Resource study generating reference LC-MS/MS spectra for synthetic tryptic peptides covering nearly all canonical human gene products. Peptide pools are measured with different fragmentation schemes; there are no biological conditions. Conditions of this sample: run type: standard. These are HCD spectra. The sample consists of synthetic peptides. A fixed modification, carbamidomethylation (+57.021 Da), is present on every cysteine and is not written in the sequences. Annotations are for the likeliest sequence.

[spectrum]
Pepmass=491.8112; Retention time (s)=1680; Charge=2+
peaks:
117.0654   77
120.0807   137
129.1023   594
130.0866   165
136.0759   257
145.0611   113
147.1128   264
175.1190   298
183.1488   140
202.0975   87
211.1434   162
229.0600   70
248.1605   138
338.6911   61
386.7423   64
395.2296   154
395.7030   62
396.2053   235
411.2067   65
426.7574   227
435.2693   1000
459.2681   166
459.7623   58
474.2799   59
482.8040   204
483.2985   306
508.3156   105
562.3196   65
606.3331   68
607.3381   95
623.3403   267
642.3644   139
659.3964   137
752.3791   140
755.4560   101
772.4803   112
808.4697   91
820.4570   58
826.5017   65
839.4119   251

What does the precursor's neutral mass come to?
The value is 981.608 Da, the product of (m/z − 1.00728) and 2.

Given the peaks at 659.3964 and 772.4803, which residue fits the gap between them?
The gap comes to 113.0839. The residue that fits is leucine or isoleucine (L/I), residue mass 113.0841.

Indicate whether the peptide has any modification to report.
No, none.

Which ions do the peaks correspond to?
y1 175.1190
y6 659.3964
y7 772.4803
y7^2 386.7423
y8^2 435.2693
b2 211.1434
y6-NH3 642.3644
y7-NH3 755.4560
y8-NH3^2 426.7574
a2 183.1488
precursor-H2O^2 482.8040
precursor-NH3^2 483.2985

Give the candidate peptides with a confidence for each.
LPLGIARSR - 0.98

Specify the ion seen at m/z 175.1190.
The ion y1 accounts for m/z 175.1190: the last residue (R), charge 1+.

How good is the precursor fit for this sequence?
theoretical_mz=491.8115; error=-0.5 ppm.